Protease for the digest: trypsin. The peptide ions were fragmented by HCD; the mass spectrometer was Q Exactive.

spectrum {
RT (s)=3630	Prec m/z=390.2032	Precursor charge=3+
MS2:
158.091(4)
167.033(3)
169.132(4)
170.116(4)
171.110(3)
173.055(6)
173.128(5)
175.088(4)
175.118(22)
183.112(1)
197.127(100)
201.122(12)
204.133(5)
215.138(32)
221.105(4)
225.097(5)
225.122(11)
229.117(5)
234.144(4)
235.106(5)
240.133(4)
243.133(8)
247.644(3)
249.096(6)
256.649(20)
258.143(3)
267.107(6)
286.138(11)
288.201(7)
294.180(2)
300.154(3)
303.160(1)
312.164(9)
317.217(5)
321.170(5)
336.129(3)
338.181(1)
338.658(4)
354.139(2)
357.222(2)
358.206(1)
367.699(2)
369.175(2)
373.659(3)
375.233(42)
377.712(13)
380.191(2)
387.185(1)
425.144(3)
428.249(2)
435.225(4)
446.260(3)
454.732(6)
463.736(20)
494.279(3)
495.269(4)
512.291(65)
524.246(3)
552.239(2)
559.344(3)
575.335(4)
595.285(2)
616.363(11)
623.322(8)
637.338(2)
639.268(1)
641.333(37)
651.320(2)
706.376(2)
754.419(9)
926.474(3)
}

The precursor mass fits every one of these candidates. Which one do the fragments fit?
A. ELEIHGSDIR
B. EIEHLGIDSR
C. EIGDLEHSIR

EIGDLEHSIR (C).

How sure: firm, 99%
Peak labels:
  158.091 y1-17
  171.110 internal IG
  173.055 internal GD
  173.128 internal SI-28
  175.118 y1
  183.112 internal SI-18
  201.122 internal SI
  215.138 a2
  225.097 internal HS
  225.122 b2-18
  229.117 internal DL
  243.133 b2
  247.644 y4-18^2
  249.096 internal EH-18
  256.649 y4^2
  267.107 internal EH
  286.138 internal IGD
  288.201 y2
  300.154 b3
  312.164 y5-18^2
  321.170 y5^2
  336.129 internal EHS-18
  338.181 internal HSI
  354.139 internal EHS
  357.222 y3-18
  358.206 y3-17
  375.233 y3
  377.712 y6^2
  380.191 internal LEH
  435.225 y7^2
  454.732 y8-18^2
  463.736 y8^2
  494.279 y4-18
  495.269 y4-17
  512.291 y4
  623.322 y5-18
  641.333 y5
  754.419 y6